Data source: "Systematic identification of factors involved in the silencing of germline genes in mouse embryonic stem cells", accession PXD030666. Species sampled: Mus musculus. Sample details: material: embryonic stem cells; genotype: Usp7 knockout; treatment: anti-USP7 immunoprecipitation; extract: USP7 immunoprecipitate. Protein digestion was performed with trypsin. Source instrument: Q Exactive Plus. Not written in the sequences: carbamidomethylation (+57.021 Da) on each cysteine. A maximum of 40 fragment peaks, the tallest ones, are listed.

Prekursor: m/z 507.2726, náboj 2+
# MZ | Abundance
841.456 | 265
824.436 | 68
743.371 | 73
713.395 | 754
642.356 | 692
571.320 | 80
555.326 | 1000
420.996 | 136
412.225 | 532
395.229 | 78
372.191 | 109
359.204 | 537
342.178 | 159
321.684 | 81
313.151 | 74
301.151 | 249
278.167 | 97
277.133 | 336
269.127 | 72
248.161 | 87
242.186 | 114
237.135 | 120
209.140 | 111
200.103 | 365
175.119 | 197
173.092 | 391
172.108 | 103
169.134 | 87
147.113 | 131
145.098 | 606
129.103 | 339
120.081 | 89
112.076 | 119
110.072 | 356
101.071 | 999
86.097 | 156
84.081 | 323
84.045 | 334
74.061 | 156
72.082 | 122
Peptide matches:
  TAQASPVPSR (0.99)
Mods: none | Molecular formula: C42H72N14O15 | Calculated monoisotopic mass: 1012.5302 Da | Precursor error: +0.5 ppm | Intensity explained: 72% | Cleavages seen: 6 of 9 | Species: Mus musculus
Ions assigned: {"y5+": 555.326, "Q immonium": 101.071, "y7+": 713.395, "y6+": 642.356, "a2+": 145.098, "y3+": 359.204, "y8-H2O++": 412.225, "b2+": 173.092, "int. AQ": 200.103, "Q-NH3 immonium": 84.045, "y8+": 841.456, "b3+": 301.151, "y1+": 175.119, "y3-NH3+": 342.178, "a1+": 74.061, "V immonium": 72.082, "b4+": 372.191, "int. AQ-CO": 172.108, "y5++": 278.167, "y6++": 321.684}